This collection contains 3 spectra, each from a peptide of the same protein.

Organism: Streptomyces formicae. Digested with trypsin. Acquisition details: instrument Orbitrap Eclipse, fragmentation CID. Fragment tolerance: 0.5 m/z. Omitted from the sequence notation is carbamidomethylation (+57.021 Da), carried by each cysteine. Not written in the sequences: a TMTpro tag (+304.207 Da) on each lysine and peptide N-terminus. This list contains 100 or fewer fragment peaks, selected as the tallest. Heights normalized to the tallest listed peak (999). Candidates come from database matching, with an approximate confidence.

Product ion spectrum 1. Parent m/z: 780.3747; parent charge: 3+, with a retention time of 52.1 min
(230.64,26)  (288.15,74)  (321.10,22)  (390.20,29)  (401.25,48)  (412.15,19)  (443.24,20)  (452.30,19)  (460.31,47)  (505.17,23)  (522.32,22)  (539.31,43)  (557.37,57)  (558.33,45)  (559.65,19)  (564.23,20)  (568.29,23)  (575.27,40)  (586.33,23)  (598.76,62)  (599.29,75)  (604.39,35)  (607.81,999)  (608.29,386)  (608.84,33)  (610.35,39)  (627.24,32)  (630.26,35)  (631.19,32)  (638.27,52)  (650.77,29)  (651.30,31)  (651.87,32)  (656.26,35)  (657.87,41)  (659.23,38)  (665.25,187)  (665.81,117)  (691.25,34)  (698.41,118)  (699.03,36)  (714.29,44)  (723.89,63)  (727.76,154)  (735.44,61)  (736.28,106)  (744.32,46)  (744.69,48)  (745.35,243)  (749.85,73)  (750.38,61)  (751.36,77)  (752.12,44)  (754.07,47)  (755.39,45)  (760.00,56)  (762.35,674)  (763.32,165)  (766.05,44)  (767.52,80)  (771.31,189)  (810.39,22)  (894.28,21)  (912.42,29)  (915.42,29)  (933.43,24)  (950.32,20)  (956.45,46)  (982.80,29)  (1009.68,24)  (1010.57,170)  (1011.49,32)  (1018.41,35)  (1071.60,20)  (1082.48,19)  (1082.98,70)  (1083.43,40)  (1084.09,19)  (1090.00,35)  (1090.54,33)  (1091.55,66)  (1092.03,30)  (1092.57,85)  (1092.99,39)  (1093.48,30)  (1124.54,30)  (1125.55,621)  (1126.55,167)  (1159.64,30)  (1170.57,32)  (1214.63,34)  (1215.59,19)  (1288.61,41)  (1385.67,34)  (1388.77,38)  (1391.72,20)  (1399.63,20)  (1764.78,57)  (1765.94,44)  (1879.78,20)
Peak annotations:
m/z 607.81: y10^2
m/z 1125.55: b8
m/z 665.25: y11^2
m/z 1010.57: b7
m/z 1126.55: b8 13C
m/z 767.52: b4
m/z 557.37: y4-18
m/z 1764.78: b14
m/z 460.31: y3
m/z 1765.94: b14 13C
m/z 539.31: b2
m/z 575.27: y4
m/z 610.35: a3
m/z 1214.63: y10
m/z 1011.49: b7 13C
m/z 915.42: y7-17
m/z 1879.78: b15
m/z 443.24: y3-17
m/z 1215.59: y10 13C
Hits:
  AYVEGADDPNAELDDRER: 0.99

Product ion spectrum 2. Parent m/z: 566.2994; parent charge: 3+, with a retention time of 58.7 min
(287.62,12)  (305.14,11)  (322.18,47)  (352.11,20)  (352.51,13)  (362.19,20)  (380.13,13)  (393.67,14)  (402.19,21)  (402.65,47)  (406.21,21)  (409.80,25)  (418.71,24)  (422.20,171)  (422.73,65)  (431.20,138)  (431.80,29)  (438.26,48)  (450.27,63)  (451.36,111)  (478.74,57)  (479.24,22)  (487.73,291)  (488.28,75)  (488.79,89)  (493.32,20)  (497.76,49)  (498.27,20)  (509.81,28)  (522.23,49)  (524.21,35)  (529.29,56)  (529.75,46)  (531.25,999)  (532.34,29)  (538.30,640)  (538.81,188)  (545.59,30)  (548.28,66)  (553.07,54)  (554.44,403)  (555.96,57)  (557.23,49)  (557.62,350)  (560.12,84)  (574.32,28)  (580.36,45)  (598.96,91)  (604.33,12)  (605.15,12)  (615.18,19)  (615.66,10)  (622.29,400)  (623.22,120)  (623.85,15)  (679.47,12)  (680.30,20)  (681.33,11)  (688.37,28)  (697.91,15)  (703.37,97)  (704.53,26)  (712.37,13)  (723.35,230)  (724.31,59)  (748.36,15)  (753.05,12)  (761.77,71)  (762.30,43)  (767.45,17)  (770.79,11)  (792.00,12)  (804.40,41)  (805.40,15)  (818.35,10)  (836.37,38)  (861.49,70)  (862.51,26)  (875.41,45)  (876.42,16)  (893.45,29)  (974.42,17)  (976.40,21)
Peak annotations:
m/z 538.30: b8^2
m/z 622.29: y5
m/z 557.62: b9-18^2
m/z 487.73: b7^2
m/z 723.35: y6
m/z 422.20: b6-18^2
m/z 431.20: b6^2
m/z 623.22: y5 13C
m/z 703.37: b4
m/z 861.49: b6
m/z 548.28: y4-17
m/z 450.27: y3
m/z 724.31: y6 13C
m/z 497.76: y9^2
m/z 322.18: y2
m/z 804.40: b5
m/z 836.37: y7
m/z 893.45: y8
m/z 688.37: b11^2
m/z 574.32: b3
m/z 862.51: b6 13C
m/z 704.53: b4 13C
m/z 418.71: y7^2
m/z 406.21: b1
m/z 362.19: y6^2
m/z 805.40: b5 13C
Hits:
  TPAETGLTGDQFR: 0.99

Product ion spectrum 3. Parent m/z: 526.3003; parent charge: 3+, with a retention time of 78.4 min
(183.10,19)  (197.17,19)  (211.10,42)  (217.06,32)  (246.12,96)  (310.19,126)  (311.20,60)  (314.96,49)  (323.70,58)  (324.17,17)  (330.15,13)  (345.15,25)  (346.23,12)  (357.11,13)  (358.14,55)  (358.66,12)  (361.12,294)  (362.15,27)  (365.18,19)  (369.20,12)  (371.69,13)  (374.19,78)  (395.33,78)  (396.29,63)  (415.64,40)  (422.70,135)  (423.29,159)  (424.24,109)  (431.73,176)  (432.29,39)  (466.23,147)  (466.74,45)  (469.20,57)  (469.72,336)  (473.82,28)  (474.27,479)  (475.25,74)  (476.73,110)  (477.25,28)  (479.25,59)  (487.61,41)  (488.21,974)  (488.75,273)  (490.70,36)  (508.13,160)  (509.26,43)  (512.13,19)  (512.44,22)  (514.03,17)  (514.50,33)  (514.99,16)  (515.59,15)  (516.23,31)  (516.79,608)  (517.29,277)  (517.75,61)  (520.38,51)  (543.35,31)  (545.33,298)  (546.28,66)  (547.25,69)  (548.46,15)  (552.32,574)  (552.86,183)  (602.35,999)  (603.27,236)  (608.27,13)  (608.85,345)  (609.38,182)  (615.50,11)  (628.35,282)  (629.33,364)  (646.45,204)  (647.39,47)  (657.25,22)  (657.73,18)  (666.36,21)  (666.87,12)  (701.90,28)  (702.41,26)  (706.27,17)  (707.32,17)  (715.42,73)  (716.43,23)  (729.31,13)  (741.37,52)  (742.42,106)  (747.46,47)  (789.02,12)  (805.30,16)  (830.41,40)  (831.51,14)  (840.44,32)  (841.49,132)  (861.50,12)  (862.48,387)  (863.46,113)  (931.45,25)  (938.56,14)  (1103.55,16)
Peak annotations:
m/z 602.35: y6
m/z 488.21: b6^2
m/z 516.79: b7^2
m/z 552.32: b8^2
m/z 474.27: y4
m/z 862.48: b5
m/z 608.85: b9^2
m/z 545.33: y5
m/z 361.12: y3
m/z 628.35: b3-18
m/z 603.27: y6 13C
m/z 646.45: b3
m/z 431.73: b5^2
m/z 466.23: y9^2
m/z 863.46: b5 13C
m/z 246.12: y2
m/z 475.25: y4 13C
m/z 715.42: y7
m/z 546.28: y5 13C
m/z 479.25: b6-18^2
m/z 358.14: y7^2
m/z 647.39: b3 13C
m/z 747.46: b4
m/z 415.64: y8^2
m/z 830.41: y8
m/z 543.35: b8-18^2
m/z 701.90: b11^2
m/z 362.15: y3 13C
m/z 931.45: y9
m/z 716.43: y7 13C
m/z 666.36: b10^2
m/z 831.51: y8 13C
Hits:
  ELVTDLGAIDAR: 0.99

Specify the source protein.
DNA topoisomerase 1 (topA, A0ABY3WE57).

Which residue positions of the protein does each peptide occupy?
TPAETGLTGDQFR (393-405), AYVEGADDPNAELDDRER (458-475), ELVTDLGAIDAR (621-632).

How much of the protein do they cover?
Covered: 43 of 950 residues = 5%.